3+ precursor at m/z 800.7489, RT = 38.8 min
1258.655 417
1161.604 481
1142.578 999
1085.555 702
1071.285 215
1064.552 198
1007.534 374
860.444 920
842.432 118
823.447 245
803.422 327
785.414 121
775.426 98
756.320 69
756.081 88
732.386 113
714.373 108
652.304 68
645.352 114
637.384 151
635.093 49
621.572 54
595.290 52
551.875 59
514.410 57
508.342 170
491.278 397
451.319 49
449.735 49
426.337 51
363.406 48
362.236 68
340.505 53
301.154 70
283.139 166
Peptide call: (tmtpro)-GEPGSAGPQGPPGPSGEEGK(tmtpro), 0.99
Modified residues: a TMTpro tag on the N-terminus and a TMTpro tag on K20 | Calculated mass: 2399.2214 Da | Error: +1.4 ppm | Share of listed intensity explained: 87% | Backbone bonds with an ion: 15 of 19 | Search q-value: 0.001 | Species: Homo sapiens | Stretches of unproven order: P3-G4, P8-Q9, P14-S15, G16-E17
What each peak is:
- b10+, 1142.578
- b7+, 860.444
- b9+, 1085.555
- y9+, 1161.604
- y10+, 1258.655
- b2+, 491.278
- y7+, 1007.534
- b6+, 803.422
- y5+, 823.447
- y8+, 1064.552
- y2+, 508.342
- internal GPQ, 283.139
- y3+, 637.384
- b6-H2O+, 785.414
- b7-H2O+, 842.432
- b4+, 645.352
- b5+, 732.386
- b5-H2O+, 714.373
- a6+, 775.426
- b1+, 362.236
- y1+, 451.319

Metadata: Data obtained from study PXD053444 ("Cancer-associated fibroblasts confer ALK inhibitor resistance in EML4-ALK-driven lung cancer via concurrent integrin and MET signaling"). The sample under study is from Homo sapiens. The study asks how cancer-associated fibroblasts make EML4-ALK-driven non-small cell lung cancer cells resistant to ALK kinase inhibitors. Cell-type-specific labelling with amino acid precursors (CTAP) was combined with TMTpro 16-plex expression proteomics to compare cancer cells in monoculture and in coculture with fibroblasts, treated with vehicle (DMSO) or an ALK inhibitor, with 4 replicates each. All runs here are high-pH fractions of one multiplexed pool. Sample conditions: run type: fraction series; extract: whole proteome (no phospho-enrichment); tmt channels: vehicle (DMSO) or ALK inhibitor (AL1), monoculture or coculture with fibroblasts, 4 replicates each; fraction: 05. Peptides were produced with trypsin as the protease. Measured on Q Exactive.